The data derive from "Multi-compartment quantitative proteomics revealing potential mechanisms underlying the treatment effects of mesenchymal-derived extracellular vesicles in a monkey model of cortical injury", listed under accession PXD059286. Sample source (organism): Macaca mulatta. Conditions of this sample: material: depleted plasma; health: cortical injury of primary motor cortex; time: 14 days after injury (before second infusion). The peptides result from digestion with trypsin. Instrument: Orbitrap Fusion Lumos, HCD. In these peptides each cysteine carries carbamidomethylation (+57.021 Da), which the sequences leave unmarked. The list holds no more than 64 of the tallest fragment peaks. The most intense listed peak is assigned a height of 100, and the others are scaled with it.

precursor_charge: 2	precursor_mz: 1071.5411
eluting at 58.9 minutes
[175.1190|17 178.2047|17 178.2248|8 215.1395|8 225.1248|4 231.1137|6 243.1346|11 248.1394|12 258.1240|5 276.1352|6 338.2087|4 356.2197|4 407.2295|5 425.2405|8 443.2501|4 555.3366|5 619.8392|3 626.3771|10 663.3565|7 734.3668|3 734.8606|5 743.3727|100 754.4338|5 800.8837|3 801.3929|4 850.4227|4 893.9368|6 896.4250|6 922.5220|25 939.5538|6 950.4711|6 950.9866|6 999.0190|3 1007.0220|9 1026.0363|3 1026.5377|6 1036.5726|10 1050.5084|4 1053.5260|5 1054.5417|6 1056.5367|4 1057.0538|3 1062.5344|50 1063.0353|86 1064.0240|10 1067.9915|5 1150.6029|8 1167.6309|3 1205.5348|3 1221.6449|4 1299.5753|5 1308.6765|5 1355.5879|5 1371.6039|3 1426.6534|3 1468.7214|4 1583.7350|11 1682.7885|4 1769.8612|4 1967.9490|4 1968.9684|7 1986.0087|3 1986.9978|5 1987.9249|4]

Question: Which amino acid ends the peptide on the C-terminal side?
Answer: R = arginine.

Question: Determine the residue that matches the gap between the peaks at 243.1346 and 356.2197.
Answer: Spacing 113.0851 -> leucine or isoleucine (L/I), residue mass 113.0841.

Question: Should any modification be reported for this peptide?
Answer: No, none to report.

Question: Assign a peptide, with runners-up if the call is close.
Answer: EILSVDCSANNPAQAQLRR
How sure: very high

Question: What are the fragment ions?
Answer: y1 (175.1190) | y8 (939.5538) | y10 (1167.6309) | y11^2+ (619.8392) | y12^2+ (663.3565) | y13^2+ (743.3727) | y14^2+ (800.8837) | y15^2+ (850.4227) | y16^2+ (893.9368) | y17^2+ (950.4711) | y18^2+ (1007.0220) | b2 (243.1346) | b3 (356.2197) | b4 (443.2501) | b13 (1371.6039) | b18 (1967.9490) | y4-17 (555.3366) | y5-17 (626.3771) | y6-17 (754.4338) | y8-17 (922.5220) | y9-17 (1036.5726) | y10-17 (1150.6029) | y11-17 (1221.6449) | y12-17 (1308.6765) | y13-17 (1468.7214) | y13-18^2+ (734.3668) | y13-17^2+ (734.8606) | y14-17 (1583.7350) | y15-17 (1682.7885) | b2-18 (225.1248) | b3-18 (338.2087) | b4-18 (425.2405) | a2 (215.1395) | p-18^2+ (1062.5344) | p-17^2+ (1063.0353) | b18 iso1 (1968.9684)

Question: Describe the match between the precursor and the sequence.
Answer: With a calculated m/z of 1071.5397, the error comes to +1.4 ppm.

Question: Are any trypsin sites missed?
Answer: 1 (after R18).

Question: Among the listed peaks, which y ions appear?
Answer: y1, y8, y10, y11, y12, y13, y14, y15, y16, y17 and y18.